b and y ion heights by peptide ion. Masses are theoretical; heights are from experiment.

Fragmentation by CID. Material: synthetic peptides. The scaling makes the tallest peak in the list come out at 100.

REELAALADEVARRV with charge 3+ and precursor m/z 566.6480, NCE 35
251.166	12	y4^2+
300.701	12	y5^2+
365.222	94	y6^2+
415.194	6	b3
528.278	100	b4
599.315	12	b5
642.375	18	y12^2+
670.352	41	b6
706.896	12	y13^2+
712.878	18	b13^2+
771.418	29	y14^2+
783.436	18	b7
854.473	6	b8
969.500	59	b9
1098.543	12	b10

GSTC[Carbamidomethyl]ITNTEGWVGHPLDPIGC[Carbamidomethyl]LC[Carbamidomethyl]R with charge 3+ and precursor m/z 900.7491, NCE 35
406.139	1	b4
438.215	1	y7^2+
519.223	5	b5
600.797	5	y10^2+
608.264	1	y4
620.271	3	b6
665.286	4	y5
669.326	4	y11^2+
697.837	24	y12^2+
734.314	2	b7
747.371	27	y13^2+
750.830	2	b14^2+
778.370	3	y6
799.357	1	b15^2+
835.361	3	b8
840.411	22	y14^2+
855.899	3	b16^2+
868.922	31	y15^2+
875.423	16	y7
913.412	2	b17^2+
933.443	18	y16^2+
964.404	2	b9
983.967	22	y17^2+
990.450	5	y8
1018.481	3	b19^2+
1021.425	2	b10
1040.988	28	y18^2+
1046.991	1	b20^2+
1091.512	100	y19^2+
1103.534	1	y9
1148.054	30	y20^2+
1183.549	1	b22^2+
1200.586	7	y10
1207.505	4	b11
1228.069	13	y21^2+
1278.593	2	y22^2+
1306.573	4	b12

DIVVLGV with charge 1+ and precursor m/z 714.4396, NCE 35
229.118	4	b2
288.192	1	y3
328.187	22	b3
387.260	10	y4
427.255	61	b4
486.329	2	y5
540.339	100	b5
597.361	59	b6

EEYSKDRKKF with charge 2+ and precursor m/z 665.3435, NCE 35
259.092	2	b2
294.181	6	y2
422.276	2	y3
454.709	6	b7^2+
509.188	7	b4
518.757	13	b8^2+
536.301	36	y8^2+
578.377	24	y4
582.804	100	b9^2+
600.822	17	y9^2+
637.283	2	b5
693.404	19	y5
752.310	10	b6
821.499	4	y6
908.531	10	y7
1036.506	19	b8
1071.595	6	y8
1200.637	1	y9

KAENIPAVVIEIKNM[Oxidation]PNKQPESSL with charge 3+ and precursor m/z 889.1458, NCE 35
327.184	7	b6^2+
329.182	14	b3
412.237	7	b8^2+
461.771	7	b9^2+
518.313	7	b10^2+
532.261	45	y5
556.309	28	b5
630.798	7	y11^2+
639.377	10	b12^2+
653.362	14	b6
660.320	7	y6
694.846	10	y12^2+
724.399	17	b7
751.388	21	y13^2+
760.446	31	b14^2+
788.415	10	y7
815.909	3	y14^2+
823.467	41	b8
833.963	28	b15^2+
872.451	28	y15^2+
922.536	28	b9
939.511	7	b17^2+
971.519	10	y17^2+
999.511	38	y9
1003.559	31	b18^2+
1035.620	34	b10
1055.564	100	y19^2+
1067.588	69	b19^2+
1112.106	10	y20^2+
1146.546	7	y10
1164.662	24	b11
1169.128	21	y21^2+
1180.636	7	b21^2+
1224.152	24	b22^2+
1233.649	21	y22^2+
1260.589	21	y11
1269.168	52	y23^2+
1277.746	17	b12
1388.684	7	y12
1405.841	3	b13

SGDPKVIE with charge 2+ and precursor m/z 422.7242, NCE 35
145.061	10	b2
148.060	37	y1
260.088	45	b3
261.145	15	y2
349.198	7	b7^2+
350.697	11	y6^2+
357.140	3	b4
360.213	2	y3
485.235	2	b5
488.308	1	y4
584.304	19	b6
585.361	76	y5
697.388	100	b7
700.388	17	y6
757.409	2	y7

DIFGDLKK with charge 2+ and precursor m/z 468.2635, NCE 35
147.113	2	y1
229.118	21	b2
354.208	18	y6^2+
376.187	3	b3
388.292	9	y3
410.750	24	y7^2+
433.208	3	b4
503.319	3	y4
548.235	4	b5
560.340	33	y5
661.319	4	b6
707.409	100	y6
789.414	1	b7